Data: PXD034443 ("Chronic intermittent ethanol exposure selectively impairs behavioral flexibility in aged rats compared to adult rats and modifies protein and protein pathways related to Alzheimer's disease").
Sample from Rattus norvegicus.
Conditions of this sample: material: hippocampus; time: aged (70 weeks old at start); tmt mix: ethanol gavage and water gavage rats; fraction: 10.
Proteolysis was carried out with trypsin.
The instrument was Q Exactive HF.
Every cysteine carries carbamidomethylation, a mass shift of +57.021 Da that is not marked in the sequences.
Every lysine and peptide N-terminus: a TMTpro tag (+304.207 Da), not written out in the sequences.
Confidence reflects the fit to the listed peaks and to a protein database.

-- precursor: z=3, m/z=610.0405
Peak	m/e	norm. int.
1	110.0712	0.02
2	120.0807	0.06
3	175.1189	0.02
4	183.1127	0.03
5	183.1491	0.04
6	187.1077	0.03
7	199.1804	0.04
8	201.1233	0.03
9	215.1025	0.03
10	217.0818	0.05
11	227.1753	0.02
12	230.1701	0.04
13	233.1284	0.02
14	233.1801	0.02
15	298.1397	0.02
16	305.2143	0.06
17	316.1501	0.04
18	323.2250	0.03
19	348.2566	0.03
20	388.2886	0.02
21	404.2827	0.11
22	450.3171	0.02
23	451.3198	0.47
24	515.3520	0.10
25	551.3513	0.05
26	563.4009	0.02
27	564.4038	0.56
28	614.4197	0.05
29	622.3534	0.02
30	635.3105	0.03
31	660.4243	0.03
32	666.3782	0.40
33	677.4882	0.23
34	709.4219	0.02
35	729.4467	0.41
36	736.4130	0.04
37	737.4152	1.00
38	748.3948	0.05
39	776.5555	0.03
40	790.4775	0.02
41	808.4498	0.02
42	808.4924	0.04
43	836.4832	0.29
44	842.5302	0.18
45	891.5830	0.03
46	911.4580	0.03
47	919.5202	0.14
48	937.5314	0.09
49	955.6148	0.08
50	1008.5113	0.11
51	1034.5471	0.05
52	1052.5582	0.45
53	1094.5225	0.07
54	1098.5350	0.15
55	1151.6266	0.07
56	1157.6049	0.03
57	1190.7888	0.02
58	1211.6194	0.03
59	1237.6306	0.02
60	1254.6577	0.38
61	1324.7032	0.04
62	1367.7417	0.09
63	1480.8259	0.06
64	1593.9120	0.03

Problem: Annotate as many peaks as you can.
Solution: y1+ +K = 451.3198; y2+ +I = 564.4038; y3+ +I = 677.4882; y4+ +V = 776.5555; y5+ +D = 891.5830; b1+ +V = 404.2827; b2+ +F = 551.3513; b3+ +D = 666.3782; b4+ +A = 737.4152; b5+ +V = 836.4832; b6+ +T = 937.5314; b7+ +D = 1052.5582; b8+ +V = 1151.6266; b6-H2O+ = 919.5202; b7-H2O+ = 1034.5471; a4+ = 709.4219; a5+ = 808.4924; internal VT-H2O = 183.1127; internal DV-CO = 187.1077; internal II-CO = 199.1804; internal VT = 201.1233; internal DV = 215.1025; internal TD = 217.0818; internal II = 227.1753; internal VTD-H2O = 298.1397; internal VTD = 316.1501; imm(F) = 120.0807; whole tag = 305.2143

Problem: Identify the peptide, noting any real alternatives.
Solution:
1) VFDAVTDVIIK [99%]

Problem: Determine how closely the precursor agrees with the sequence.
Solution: By calculation the m/z is 610.0407, which means an error of -0.3 ppm.

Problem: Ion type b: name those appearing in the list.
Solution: b1, b2, b3, b4, b5, b6, b7 and b8.

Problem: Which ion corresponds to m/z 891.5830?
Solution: m/z 891.5830 is assigned as y5+, that is, the last 5 residues (DVIIK), charge 1+.

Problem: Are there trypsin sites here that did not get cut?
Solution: No missed sites.